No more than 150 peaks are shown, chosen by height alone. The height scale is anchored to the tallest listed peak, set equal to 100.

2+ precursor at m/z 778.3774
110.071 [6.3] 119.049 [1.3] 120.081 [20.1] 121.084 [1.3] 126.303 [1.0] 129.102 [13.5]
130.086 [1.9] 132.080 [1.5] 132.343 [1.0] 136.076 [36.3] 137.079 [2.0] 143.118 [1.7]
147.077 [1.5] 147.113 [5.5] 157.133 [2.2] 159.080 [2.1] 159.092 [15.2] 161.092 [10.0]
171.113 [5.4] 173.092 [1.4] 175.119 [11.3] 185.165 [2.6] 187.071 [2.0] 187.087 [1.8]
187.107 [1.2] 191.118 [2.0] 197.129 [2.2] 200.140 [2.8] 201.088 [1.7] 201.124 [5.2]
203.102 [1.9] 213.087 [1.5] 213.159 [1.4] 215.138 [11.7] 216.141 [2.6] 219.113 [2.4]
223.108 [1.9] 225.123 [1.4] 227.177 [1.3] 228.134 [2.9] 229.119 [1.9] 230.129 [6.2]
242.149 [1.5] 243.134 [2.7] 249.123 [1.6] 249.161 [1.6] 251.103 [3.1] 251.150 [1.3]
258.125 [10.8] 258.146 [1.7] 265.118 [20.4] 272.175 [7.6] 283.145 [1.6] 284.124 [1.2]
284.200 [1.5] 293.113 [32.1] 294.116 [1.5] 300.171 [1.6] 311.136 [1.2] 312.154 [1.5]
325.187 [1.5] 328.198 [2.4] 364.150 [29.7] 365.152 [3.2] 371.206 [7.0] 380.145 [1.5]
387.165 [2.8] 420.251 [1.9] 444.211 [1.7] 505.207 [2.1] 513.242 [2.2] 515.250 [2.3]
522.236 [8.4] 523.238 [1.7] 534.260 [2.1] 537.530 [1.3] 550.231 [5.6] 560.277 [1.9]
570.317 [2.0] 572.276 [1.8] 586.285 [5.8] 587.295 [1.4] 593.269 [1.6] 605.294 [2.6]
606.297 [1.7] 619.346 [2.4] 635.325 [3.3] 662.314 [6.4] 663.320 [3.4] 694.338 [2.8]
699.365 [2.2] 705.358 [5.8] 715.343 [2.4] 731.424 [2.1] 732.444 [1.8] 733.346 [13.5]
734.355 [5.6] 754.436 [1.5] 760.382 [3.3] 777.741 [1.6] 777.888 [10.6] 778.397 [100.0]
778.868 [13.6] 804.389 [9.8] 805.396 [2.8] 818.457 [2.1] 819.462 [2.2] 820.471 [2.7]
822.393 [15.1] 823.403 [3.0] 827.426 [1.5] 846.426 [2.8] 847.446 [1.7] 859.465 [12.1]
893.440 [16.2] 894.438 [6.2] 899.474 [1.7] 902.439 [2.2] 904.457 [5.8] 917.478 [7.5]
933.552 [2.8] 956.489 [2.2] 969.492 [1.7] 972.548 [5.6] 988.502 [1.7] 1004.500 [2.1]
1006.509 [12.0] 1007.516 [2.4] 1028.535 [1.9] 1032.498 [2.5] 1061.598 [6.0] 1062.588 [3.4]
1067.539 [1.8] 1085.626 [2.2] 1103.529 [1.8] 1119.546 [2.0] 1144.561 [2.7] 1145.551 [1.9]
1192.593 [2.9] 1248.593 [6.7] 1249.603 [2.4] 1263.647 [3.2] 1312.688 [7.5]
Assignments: Imm-F = 120.081 | Imm-F 13C = 121.084 | Imm-Y = 136.076 | Imm-Y 13C = 137.079 | Imm-W = 159.092 | y2 = 161.092 | internal EA-CO = 173.092 | internal FA-CO = 191.118 | internal AK = 200.140 | internal EA = 201.088 | internal FA = 219.113 | internal AW-CO = 230.129 | internal LAG = 242.149 | internal AW = 258.125 | internal KE = 258.146 | a2 = 265.118 | internal WL-CO = 272.175 | b2 = 293.113 | b2 13C = 294.116 | internal WL = 300.171 | internal AGAK = 328.198 | b3 = 364.150 | b3 13C = 365.152 | internal AWL = 371.206 | internal EAW = 387.165 | a4 = 522.236 | a4 13C = 523.238 | internal KEEF = 534.260 | b4 = 550.231 | b10²⁺ = 560.277 | y6 = 694.338 | y8-H2O = 804.389 | y8-H2O 13C = 805.396 | y8 = 822.393 | y8 13C = 823.403 | y9 = 893.440 | y9 13C = 894.438 | y10-H2O = 988.502 | y10 = 1006.509 | y10 13C = 1007.516 | b10 = 1119.546 | y11 = 1192.593 | b11 = 1248.593 | b11 13C = 1249.603 | y12 = 1263.647
Possible sequences: {"YEAWLAGAKEEFAA": "99%"}
Mods: none; Chemical formula: C73H102N16O22; Calculated mass: 1554.7355 Da; Bond coverage: 9 of 13; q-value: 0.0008; Neutral mass: 1554.740 Da; Termini: one end was not made by the enzyme; Residues whose order the peaks leave open: Y1-E2, G7-A8, K9-E10

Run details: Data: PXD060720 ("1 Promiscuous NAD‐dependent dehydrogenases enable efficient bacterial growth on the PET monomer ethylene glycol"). The sample analysed here came from Paracoccus denitrificans SD1. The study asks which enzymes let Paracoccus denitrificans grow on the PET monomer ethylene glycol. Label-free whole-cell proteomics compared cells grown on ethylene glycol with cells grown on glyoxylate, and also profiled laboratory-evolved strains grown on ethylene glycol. Digestion of the proteins employed trypsin. Fragmentation: HCD; instrument: Orbitrap Exploris 480.